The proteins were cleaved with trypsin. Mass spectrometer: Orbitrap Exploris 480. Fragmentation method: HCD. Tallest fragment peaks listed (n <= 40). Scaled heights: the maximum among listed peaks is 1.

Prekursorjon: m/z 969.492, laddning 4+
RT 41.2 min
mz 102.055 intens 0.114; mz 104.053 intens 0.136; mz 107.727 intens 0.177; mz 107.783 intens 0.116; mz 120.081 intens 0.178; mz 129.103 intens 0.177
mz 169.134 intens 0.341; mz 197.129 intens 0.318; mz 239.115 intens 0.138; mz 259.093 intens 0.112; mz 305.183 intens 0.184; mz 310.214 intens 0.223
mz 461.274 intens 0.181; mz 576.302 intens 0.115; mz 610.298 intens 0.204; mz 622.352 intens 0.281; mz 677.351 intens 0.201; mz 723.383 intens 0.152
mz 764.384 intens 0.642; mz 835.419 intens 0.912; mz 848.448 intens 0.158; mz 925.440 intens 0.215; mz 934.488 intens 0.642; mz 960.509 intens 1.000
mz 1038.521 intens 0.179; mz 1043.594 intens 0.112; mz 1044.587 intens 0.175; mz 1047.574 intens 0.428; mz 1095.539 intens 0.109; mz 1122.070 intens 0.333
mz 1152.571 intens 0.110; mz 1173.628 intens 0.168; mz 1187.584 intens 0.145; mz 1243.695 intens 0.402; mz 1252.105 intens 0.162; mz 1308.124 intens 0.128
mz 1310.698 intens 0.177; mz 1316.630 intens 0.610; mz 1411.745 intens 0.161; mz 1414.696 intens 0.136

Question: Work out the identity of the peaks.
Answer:
- 102.055: Imm-E
- 104.053: Imm-M
- 120.081: Imm-F
- 129.103: y1-H2O
- 169.134: PV-CO internal
- 197.129: PV internal
- 239.115: b2
- 259.093: EE internal
- 305.183: y3
- 310.214: PVL internal
- 461.274: y5
- 576.302: y6
- 610.298: b6
- 622.352: y13++
- 677.351: y7
- 723.383: b7
- 764.384: y8
- 835.419: y9
- 925.440: b9
- 934.488: y10
- 1038.521: b10
- 1047.574: y11
- 1095.539: b11
- 1122.070: b23++
- 1152.571: b12
- 1187.584: b24++
- 1243.695: y13
- 1252.105: b25++
- 1308.124: b26-NH3++
- 1316.630: b26++
- 1414.696: b28++

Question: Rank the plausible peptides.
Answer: THTNGVLSDIGGFGGLFKPDTAGMEEPVLVASTDGVGTK
Chance of being right: 99%